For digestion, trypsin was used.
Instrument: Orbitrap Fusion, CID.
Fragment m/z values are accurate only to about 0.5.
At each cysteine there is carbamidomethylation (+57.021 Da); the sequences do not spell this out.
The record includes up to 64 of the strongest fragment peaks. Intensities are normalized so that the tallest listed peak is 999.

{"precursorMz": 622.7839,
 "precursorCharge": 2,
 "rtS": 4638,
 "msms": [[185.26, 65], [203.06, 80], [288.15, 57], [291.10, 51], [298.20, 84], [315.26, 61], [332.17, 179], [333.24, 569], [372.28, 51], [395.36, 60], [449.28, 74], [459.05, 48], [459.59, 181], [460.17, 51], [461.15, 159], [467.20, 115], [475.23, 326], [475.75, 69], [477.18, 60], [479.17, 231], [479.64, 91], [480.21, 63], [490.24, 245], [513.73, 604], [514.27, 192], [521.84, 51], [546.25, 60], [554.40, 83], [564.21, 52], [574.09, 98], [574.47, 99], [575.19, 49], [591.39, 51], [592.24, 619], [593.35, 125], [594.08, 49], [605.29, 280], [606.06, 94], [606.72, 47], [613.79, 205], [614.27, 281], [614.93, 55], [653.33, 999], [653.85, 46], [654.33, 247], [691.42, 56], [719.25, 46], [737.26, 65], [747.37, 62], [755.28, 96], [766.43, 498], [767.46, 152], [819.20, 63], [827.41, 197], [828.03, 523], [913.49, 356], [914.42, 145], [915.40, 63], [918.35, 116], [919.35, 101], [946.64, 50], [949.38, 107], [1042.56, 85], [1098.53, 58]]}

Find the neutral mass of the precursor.
Take the m/z, subtract 1.00728, multiply what remains by 2, and you get 1243.553 Da.

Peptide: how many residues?
Peptide length = 10 residues.

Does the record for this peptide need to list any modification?
No, none.

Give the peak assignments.
203.06 → b2
332.17 → b3
461.15 → b4-H2O
479.17 → b4
490.24 → y4
521.84 → y8^2
592.24 → b5
593.35 → b5 M+1
613.79 → precursor-H2O^2
653.33 → y5
737.26 → b6-H2O
755.28 → b6
766.43 → y6
767.46 → y6 M+1
913.49 → y7
914.42 → y7 M+1
1042.56 → y8
1098.53 → b9

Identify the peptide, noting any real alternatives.
SDEFIYDVEK - very strong, 99%

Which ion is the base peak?
The ion y5 accounts for m/z 653.33: the last 5 residues (YDVEK), charge 1+.